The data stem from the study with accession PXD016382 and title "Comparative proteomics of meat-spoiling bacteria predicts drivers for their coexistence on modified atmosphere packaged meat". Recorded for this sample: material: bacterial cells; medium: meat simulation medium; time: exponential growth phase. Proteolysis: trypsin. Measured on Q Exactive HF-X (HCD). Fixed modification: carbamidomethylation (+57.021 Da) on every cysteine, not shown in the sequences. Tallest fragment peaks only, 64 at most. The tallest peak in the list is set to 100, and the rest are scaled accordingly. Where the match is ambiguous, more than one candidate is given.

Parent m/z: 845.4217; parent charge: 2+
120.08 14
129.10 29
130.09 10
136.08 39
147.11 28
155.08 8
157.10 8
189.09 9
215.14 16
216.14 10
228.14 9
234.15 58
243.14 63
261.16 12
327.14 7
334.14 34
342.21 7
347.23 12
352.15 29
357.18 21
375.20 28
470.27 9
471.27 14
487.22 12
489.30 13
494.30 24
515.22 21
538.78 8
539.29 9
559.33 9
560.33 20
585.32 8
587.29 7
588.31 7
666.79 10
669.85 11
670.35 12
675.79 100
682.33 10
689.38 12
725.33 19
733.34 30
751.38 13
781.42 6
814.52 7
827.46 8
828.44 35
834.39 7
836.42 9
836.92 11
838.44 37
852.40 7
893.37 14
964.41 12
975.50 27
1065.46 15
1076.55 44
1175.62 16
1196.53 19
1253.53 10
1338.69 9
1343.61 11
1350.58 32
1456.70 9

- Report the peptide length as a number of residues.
  15 residues.

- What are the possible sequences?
  TSYYVTHGTADFLSK
Certainty: very strong

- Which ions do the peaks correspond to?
  120.08 [imm. F]; 129.10 [y1-H2O]; 130.09 [y1-NH3]; 136.08 [imm. Y]; 147.11 [y1]; 189.09 [b2]; 216.14 [y2-H2O]; 234.15 [y2]; 327.14 [int YY]; 334.14 [b3-H2O]; 347.23 [y3]; 352.15 [b3]; 487.22 [a4]; 494.30 [y4]; 515.22 [b4]; 538.78 [y10^2]; 539.29 [y10^2 13C]; 588.31 [y11^2]; 669.85 [y12^2]; 670.35 [y12^2 13C]; 751.38 [y13^2]; 781.42 [y7]; 834.39 [b7-H2O]; 836.42 [parent-H2O^2]; 836.92 [parent-H2O^2 13C]; 838.44 [y8]; 852.40 [b7]; 975.50 [y9]; 1076.55 [y10]; 1175.62 [y11]; 1196.53 [b11]; 1338.69 [y12]; 1343.61 [b12]; 1456.70 [b13]
Further peaks fit a co-eluting peptide: LEVPGMTACPNCGASK, charge 2, m/z 846.39; its peaks: 243.14 [b2]; 342.21 [b3]; 733.34 [y7]; 893.37 [y8]; 964.41 [y9]; 1065.46 [y10]; 1253.53 [y12]; 1350.58 [y13]